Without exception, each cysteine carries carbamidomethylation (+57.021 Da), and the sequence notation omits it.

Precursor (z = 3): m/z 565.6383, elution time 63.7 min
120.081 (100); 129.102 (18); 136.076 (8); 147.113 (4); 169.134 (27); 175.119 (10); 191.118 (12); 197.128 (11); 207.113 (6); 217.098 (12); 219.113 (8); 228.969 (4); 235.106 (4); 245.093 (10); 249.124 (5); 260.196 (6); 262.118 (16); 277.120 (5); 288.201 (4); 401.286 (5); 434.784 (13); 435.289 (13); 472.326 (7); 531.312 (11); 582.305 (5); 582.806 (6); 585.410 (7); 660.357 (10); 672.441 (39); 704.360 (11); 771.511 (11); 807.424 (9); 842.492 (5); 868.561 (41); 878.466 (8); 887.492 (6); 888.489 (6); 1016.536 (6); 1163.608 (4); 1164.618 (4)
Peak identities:
y1 147.113
y2 260.196
y5 531.312
y6 660.357
y7 807.424
y8 878.466
b6 704.360
b8 888.489
b10 2+ 582.806
y1-H2O 129.102
imm. F 120.081
Proposed sequence: LKDFEAIAFEAAELK
Probability correct: 0.99
Calculated mass: 1693.8927 Da; Error: +0.2 ppm; Explained intensity: 38%; Cleavages seen: 7 of 14; Measured neutral mass: 1693.893 Da
Further peaks fit a co-eluting peptide: FNPVSLAILR (2+, m/z 565.34): y1 175.119, b2 262.118, y2 288.201, y3 401.286, y4 472.326, y5 585.410, y6 672.441, y7 771.511, y8 868.561

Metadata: Sample conditions: organism: Metallosphaera javensis and Candidatus Micrarchaeota ARM-1; material: whole cells; treatment: co-culture with symbiont ARM-1. Proteolytic enzyme: trypsin. Precursors were fragmented using HCD; instrument: Orbitrap Exploris 480.